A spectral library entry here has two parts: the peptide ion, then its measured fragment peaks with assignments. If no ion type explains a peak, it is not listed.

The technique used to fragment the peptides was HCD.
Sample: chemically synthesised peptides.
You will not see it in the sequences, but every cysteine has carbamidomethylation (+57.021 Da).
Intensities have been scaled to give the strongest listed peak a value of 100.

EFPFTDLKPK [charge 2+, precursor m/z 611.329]
120.081|7 <immonium F>
129.102|11 <y1-H2O>
147.113|2 <y1>
217.133|24 <internal FP-CO>
226.155|4 <y2-H2O>
242.186|3 <internal LK>
244.165|23 <y2>
245.128|16 <internal FP>
249.123|54 <a2>
259.107|6 <b2-H2O>
277.118|9 <b2>
330.166|3 <internal TDL>
346.176|5 <a3>
356.160|4 <b3-H2O>
364.150|2 <internal FTD>
372.260|6 <y3>
424.747|2 <y7^2>
458.260|2 <internal TDLK>
461.203|16 <internal PFTD>
464.268|22 <y8-H2O^2>
473.273|100 <y8^2>
477.235|3 <internal FTDL>
485.344|12 <y4>
546.809|4 <y9^2>
574.287|11 <internal PFTDL>
600.372|9 <y5>
602.324|6 <p-H2O^2>
683.410|2 <y6-H2O>
701.419|37 <y6>
830.481|2 <y7-H2O>
848.487|23 <y7>
927.531|1 <y8-H2O>
945.541|39 <y8>
Estimated probability: 99%